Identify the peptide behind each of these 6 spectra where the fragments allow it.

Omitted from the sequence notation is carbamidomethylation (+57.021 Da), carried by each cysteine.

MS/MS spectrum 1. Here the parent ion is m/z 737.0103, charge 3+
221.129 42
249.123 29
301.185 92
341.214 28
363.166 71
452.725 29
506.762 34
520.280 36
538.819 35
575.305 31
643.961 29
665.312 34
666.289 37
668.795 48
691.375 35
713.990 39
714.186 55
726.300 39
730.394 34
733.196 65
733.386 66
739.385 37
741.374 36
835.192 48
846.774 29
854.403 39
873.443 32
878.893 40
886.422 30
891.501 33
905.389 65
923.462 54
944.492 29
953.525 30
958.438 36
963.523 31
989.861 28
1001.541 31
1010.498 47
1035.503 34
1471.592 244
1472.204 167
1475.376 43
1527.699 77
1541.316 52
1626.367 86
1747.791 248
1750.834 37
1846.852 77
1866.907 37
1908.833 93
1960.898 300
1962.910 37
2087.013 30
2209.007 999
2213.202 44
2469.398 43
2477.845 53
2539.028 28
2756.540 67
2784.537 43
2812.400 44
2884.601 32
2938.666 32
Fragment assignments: {"301.185": "y3 +PGK", "873.443": "y8", "1010.498": "y9 +H", "1527.699": "y13", "1747.791": "y15 +GY", "1846.852": "y16 +V", "1960.898": "y17 +N", "249.123": "b2 +TF", "363.166": "b3 +N", "668.795": "b11²⁺", "726.300": "b12²⁺ +D", "905.389": "b15²⁺ +FPN", "1908.833": "b16 +V", "221.129": "a2", "2209.007": "p"}
Best match: TFNVGYHNEHHDFPNVPGK (confident)
Protein match: Sphingolipid delta(4)-desaturase DES1 (Degs1, O09005)
Residues whose order the peaks leave open: T1-F2, G5-Y6, H7-H10, F13-N15, P17-K19

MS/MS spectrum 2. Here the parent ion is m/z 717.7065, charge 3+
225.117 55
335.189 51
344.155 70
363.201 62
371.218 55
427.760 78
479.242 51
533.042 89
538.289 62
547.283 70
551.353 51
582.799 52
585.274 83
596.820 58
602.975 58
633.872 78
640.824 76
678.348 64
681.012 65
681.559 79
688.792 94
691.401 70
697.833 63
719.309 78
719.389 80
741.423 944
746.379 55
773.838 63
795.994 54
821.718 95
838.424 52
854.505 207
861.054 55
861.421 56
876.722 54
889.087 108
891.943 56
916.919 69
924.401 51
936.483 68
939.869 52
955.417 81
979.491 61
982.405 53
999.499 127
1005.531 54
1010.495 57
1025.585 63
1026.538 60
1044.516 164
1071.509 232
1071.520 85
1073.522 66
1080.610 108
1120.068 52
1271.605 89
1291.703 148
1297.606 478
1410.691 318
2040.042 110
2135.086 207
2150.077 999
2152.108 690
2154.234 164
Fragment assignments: {"741.423": "y7", "371.218": "y7²⁺", "854.505": "y8 +I", "427.760": "y8²⁺", "1080.610": "y10 +PE", "1291.703": "y12 +PN", "746.379": "b6", "479.242": "b8²⁺ +NP", "1071.509": "b9 +N", "1297.606": "b11 +PE", "1410.691": "b12 +I"}
Best match: PNLHFHNPNPEIPALLDGR (probable)
Protein match: Fatty acid synthase (Fasn, P19096)
Residues whose order the peaks leave open: P1-H6, P10-E11, P13-R19

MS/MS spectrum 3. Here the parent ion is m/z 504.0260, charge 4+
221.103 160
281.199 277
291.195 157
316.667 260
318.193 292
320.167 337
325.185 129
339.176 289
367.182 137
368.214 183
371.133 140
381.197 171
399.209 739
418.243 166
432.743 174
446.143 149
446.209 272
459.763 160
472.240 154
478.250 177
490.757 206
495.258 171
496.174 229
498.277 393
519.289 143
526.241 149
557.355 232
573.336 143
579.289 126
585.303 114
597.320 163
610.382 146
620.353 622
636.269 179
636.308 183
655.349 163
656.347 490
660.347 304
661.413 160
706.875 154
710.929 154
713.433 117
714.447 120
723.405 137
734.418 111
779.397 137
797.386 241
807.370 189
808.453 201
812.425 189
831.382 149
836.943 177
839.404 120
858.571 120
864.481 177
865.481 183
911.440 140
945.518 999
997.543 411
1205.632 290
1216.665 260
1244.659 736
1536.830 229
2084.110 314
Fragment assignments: {"399.209": "y3 +HSR", "498.277": "y4 +V", "656.347": "y6 +SA", "997.543": "y9 +VEI", "1205.632": "y11 +HA", "325.185": "b3 +QLT(-18.01)", "808.453": "b7", "945.518": "b8 +H", "1244.659": "b11 +AVE", "381.197": "y3-H2O", "320.167": "y6-NH3²⁺", "490.757": "y9-NH3²⁺", "779.397": "y14-H2O²⁺", "1216.665": "a11"}
Best match: QLT(-18.01)LEQLHAVEISAVHSR (unlikely) / QLTLE(-18.01)QLHAVEISAVHSR (unlikely)
Too few site-determining ions to place the modification firmly.

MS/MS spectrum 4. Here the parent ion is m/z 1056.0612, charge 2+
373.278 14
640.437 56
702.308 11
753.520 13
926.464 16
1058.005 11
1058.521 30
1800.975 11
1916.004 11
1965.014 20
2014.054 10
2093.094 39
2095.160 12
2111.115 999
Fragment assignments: {"373.278": "y3 +ILK", "640.437": "y6 +PAV", "753.520": "y7 +L", "2014.054": "y17", "702.308": "b6", "926.464": "b16²⁺", "1965.014": "b17 +L", "2111.115": "p"}
Best match: PVDFDQYNELHLPAVILK (probable)
Protein match: Rho GTPase-activating protein 1 (Arhgap1, Q5FWK3)
Residues whose order the peaks leave open: V2-Q6, Y7-H11, P13-V15

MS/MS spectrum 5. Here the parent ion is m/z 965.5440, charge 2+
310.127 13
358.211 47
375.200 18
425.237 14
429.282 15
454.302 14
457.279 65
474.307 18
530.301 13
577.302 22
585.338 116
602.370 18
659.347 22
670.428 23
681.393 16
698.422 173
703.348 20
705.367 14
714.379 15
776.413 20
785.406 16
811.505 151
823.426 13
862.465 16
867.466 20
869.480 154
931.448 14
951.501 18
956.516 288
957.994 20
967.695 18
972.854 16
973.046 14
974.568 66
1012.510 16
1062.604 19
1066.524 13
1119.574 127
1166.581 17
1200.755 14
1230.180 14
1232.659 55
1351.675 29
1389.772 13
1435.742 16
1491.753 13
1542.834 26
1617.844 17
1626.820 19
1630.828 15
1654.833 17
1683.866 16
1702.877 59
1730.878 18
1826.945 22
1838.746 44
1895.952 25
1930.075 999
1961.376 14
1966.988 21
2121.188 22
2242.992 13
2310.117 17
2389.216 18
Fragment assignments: {"530.301": "y4", "659.347": "y5 +E", "869.480": "y7 +PI", "956.516": "y8 +S", "1119.574": "y9 +Y", "1232.659": "y10 +L", "358.211": "b3 +PLF", "457.279": "b4 +V", "585.338": "b5 +Q", "698.422": "b6 +L", "811.505": "b7 +L", "974.568": "b8 +Y", "681.393": "b6-NH3", "429.282": "a4", "670.428": "a6", "1930.075": "p", "375.200": "internal FVQ", "454.302": "internal VQLL"}
Best match: PLFVQLLYSPIENIQR (confident)
Protein match: Catenin beta-1 (Ctnnb1, Q02248)
Residues whose order the peaks leave open: P1-F3, P10-I11, N13-R16

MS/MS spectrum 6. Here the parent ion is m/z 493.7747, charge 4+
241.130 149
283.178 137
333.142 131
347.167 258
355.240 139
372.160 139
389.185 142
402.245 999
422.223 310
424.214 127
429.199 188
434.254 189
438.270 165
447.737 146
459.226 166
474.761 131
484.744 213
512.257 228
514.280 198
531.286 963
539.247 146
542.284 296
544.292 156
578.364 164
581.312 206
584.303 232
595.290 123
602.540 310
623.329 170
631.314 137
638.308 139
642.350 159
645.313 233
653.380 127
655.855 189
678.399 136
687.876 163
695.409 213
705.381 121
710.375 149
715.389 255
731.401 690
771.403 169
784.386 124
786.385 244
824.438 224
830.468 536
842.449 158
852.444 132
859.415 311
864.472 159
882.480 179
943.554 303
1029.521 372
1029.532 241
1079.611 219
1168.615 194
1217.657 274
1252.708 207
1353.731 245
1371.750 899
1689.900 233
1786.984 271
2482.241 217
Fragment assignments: {"402.245": "y3 +VQR", "531.286": "y4 +E", "731.401": "y6 +SI", "830.468": "y7 +V", "943.554": "y8 +I", "1217.657": "y10 +HH", "1371.750": "y12 +PG", "1029.532": "b10", "1353.731": "y12-H2O", "438.270": "b5-CH4SO", "655.855": "b13-H2O²⁺", "389.185": "internal GLAM(+15.99)", "429.199": "internal PGHH", "542.284": "internal PGHHI"}
Best match: LGLAM(+15.99)VPGHHIVSIEVQR (probable)
Protein match: N-alpha-acetyltransferase 38, NatC auxiliary subunit (Naa38, Q9D2U5)
Residues whose order the peaks leave open: L1-V6, P7-G8, S13-I14, V16-R18

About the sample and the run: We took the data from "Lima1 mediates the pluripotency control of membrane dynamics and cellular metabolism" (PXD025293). Taxonomy: Mus musculus. Proteins were proteolysed with trypsin. Data acquired on timsTOF Pro. Fragment m/z values are singly charged equivalents where a charge could be assigned, and as recorded otherwise.